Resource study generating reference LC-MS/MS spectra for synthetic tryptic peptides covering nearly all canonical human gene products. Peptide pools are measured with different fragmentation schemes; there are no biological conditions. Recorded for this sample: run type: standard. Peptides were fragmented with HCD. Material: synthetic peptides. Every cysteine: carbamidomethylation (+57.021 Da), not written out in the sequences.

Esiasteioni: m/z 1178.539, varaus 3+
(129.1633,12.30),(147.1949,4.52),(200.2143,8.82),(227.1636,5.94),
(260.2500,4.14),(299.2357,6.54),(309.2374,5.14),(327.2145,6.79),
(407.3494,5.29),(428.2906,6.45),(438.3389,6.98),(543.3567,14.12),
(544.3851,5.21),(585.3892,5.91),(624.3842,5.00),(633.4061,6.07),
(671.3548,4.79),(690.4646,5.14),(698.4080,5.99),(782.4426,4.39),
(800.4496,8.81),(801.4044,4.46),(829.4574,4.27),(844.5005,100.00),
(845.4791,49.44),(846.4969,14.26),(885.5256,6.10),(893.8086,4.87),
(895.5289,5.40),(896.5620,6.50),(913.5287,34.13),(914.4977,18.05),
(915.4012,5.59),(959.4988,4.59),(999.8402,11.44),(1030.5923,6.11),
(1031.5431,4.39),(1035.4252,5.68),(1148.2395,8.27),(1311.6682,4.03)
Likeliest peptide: AKVEDQELPTQPEAPDEHQDMDADPGGPEFLK 0.60
Matched peaks:
y9: 959.4988